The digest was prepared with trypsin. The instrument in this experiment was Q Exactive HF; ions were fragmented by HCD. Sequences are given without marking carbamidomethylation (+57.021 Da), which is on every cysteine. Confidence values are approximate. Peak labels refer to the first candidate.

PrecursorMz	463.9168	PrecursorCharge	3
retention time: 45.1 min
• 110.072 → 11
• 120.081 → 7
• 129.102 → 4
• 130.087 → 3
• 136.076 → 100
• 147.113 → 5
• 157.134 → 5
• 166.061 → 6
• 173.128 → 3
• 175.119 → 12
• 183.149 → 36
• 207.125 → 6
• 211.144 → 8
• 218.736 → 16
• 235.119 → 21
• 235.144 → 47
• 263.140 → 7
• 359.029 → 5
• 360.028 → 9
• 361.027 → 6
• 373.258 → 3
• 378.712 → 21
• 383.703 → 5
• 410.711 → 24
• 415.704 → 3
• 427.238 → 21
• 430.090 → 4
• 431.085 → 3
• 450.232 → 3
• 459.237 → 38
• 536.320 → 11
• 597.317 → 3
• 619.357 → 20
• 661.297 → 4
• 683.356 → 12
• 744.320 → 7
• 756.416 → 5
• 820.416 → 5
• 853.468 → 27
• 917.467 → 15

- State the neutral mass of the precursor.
  A neutral mass of 1388.729 Da follows from (m/z − 1.00728) × 3.

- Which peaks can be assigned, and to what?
  y1+ 175.119; y3+ 373.258; y4+ 536.320; y5+ 683.356; y6+ 820.416; y6++ 410.711; y7+ 917.467; y7++ 459.237; b2+ 263.140; y5-CH4SO+ 619.357; y6-CH4SO+ 756.416; y6-CH4SO++ 378.712; y7-CH4SO+ 853.468; y7-CH4SO++ 427.238; a2+ 235.144; internal PL-CO 183.149; internal PH-CO 207.125; internal PL 211.144; internal PH 235.119; Imm-H 110.072; Imm-Y 136.076

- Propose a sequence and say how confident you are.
  VYPLPHM[Oxidation]YVVR
Probability correct: 0.99

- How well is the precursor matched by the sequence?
  Using the theoretical m/z of 463.9164, one obtains an error of +0.8 ppm.

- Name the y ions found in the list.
  y1, y3, y4, y5, y6 and y7.